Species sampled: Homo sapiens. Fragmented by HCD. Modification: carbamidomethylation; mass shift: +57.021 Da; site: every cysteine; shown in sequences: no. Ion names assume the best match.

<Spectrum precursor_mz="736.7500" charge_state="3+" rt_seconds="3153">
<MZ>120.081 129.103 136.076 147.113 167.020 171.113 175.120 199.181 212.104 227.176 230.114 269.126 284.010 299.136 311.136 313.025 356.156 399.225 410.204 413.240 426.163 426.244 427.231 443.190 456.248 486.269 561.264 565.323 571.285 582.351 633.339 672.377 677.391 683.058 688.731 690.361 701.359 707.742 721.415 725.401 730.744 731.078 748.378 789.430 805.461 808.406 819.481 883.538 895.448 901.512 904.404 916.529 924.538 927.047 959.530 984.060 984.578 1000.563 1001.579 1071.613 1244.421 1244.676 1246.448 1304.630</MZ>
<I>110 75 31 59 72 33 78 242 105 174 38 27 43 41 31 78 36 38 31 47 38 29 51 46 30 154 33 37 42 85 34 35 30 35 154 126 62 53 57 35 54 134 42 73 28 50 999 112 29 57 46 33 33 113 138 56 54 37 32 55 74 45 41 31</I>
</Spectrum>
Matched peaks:
ion	m/z
y1+ +R	175.120
y5+	582.351
y9+	924.538
y14++	721.415
y16++ +PV	819.481
y17++ +K	883.538
y18++ +S	927.047
y19++ +N	984.060
y20+++ +P	688.731
y21+++ +G	707.742
b4+	356.156
b5+ +S	443.190
b6+ +K	571.285
y5-NH3+	565.323
b5-NH3+	426.163
precursor-H2O+++	730.744
precursor-NH3+++	731.078
int. GL	171.113
int. PN	212.104
int. GPN	269.126
int. PNS	299.136
int. PNSK	427.231
imm. F	120.081
Leading candidate: SGPNSKPVVSFIAGLTAPPGRR, 90%
Elemental formula: C98H162N30O28; Precursor error: +4.8 ppm; Intensity explained: 51%; Backbone bonds with an ion: 10 of 21; Protein: Succinate--CoA ligase [ADP/GDP-forming] subunit alpha, mitochondrial (SUCLG1, P53597); Order taken from the database: P7-V8, V9-A13, G14-A17, P18-R21